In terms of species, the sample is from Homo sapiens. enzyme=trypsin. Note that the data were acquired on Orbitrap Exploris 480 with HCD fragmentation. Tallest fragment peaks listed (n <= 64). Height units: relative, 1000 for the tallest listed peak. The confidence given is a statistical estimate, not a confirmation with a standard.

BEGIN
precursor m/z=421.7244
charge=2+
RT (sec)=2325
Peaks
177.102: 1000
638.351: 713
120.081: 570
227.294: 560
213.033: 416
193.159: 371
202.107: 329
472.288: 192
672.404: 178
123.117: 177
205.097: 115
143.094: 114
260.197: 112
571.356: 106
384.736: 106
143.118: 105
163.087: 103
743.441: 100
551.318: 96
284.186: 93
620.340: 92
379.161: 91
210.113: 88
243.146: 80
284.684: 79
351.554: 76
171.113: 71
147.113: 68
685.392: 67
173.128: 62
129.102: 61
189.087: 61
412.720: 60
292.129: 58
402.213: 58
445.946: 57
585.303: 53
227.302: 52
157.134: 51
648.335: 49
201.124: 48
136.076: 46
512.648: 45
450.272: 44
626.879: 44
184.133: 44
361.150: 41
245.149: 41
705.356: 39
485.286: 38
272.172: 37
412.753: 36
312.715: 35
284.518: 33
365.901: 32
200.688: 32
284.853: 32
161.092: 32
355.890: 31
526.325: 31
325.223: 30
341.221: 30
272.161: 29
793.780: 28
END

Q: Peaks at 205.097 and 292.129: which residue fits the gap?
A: The gap is 87.032, which matches serine (S), residue mass 87.032.

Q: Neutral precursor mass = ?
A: Subtract 1.00728 from the m/z and multiply the result by 2: 841.434 Da.

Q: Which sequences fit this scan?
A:
1) GFSTW(kyn)LK (confidence 0.90)

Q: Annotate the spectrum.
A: immonium F 120.081, y_1-H2O 129.102, y_1 147.113, a_2 177.102, b_2 205.097, y_2 260.197, b_3 292.129, int(STW(kyn)-H2O) 361.150, int(STW(kyn)) 379.161, precursor-H2O++ 412.720, y_3 450.272, y_4 551.318, y_5-H2O 620.340, y_5 638.351

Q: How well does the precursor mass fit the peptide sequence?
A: The deviation from the calculated m/z of 421.7240 is +1.0 ppm.

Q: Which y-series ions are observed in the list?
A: y1, y2, y3, y4 and y5.

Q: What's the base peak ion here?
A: It is a_2 at m/z 177.102: the first 2 residues (GF), charge 1+, minus CO.

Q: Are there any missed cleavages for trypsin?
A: None.